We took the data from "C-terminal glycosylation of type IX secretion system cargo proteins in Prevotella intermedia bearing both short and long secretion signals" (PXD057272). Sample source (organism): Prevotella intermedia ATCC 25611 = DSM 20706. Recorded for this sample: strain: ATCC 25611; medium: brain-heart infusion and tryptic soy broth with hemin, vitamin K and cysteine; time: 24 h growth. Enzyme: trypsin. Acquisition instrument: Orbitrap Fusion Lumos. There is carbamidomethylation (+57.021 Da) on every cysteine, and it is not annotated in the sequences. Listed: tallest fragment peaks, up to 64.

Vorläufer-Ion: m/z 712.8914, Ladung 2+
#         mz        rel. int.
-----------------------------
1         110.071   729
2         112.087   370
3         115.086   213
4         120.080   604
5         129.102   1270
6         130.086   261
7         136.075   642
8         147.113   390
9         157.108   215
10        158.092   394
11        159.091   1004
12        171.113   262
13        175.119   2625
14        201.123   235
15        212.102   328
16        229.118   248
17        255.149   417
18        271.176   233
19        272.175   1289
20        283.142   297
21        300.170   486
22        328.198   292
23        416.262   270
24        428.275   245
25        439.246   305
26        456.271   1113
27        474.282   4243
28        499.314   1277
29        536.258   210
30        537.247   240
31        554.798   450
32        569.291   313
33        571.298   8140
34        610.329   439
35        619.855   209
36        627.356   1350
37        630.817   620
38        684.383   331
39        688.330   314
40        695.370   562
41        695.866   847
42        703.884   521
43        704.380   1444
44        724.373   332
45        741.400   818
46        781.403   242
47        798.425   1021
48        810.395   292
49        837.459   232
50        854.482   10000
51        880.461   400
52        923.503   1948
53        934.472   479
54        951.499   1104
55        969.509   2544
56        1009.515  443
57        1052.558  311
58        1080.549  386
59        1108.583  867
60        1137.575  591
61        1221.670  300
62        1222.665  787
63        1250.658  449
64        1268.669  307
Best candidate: WLRDLNPNAGLR
Est. probability: 0.99
Modified residues: none
Formula: C63H101N21O17
Calculated mass: 1423.7684 Da
Matched intensity: 73%
Backbone bonds with an ion: 10 of 11
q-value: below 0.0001
Order not shown by the fragments: P7-N8
Fragment annotation: 854.482 is y8, 571.298 is b4, 175.119 is y1, 969.509 is y9, 704.380 is parent-NH3 2+, 627.356 is y6, 272.175 is a2, 456.271 is b3, 951.499 is y9-H2O, 798.425 is b6, 159.091 is W immonium, 1108.583 is y10-NH3, 741.400 is y7, 1222.665 is a11, 1137.575 is b10, 703.884 is parent-H2O 2+, 300.170 is b2, 554.798 is y10-NH3 2+, 1250.658 is b11, 1009.515 is b8, 610.329 is y6-NH3, 158.092 is y1-NH3, 1080.549 is b9, 112.087 is R-NH3 immonium, 724.373 is y7-NH3, 684.383 is b5, 212.102 is internal-NP, 569.291 is b10 2+, 1052.558 is a9, 439.246 is b3-NH3, 1221.670 is y11-NH3, 283.142 is internal-PNA, 328.198 is y3-NH3, 416.262 is y4, 171.113 is internal-GL, 229.118 is internal-DL, 428.275 is a3, 781.403 is b6-NH3, 201.123 is internal-DL-CO, 271.176 is y2-NH3, 837.459 is y8-NH3, 157.108 is y1-H2O, 619.855 is y11 2+